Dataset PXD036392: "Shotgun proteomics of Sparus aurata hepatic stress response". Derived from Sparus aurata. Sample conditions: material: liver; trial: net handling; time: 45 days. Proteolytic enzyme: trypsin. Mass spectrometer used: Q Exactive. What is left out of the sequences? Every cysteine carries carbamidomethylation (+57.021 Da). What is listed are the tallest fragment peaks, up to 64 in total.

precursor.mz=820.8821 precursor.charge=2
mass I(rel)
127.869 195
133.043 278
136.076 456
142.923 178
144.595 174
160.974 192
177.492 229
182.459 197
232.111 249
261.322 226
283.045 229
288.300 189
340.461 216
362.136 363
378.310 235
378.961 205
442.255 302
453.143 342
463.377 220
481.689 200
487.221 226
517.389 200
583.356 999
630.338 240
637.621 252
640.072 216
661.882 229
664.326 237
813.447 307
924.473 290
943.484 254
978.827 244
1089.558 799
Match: YECVFETEPPLTR [90%]
Molecular formula: C73H109N17O24S
Calculated mass: 1639.7552 Da
Precursor error: -3.4 ppm
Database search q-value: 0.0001
From protein: Basigin (BSG, A0A671UCS6)
Residues: 207-219
Organism: Sparus aurata
Residues whose order the peaks leave open: Y1-C3, F5-E6, T7-E8, P9-R13
Matched peaks:
133.043  Imm-C(cam)
136.076  Imm-Y
453.143  b3
583.356  y5
813.447  y7
924.473  y8-H2O
1089.558  y9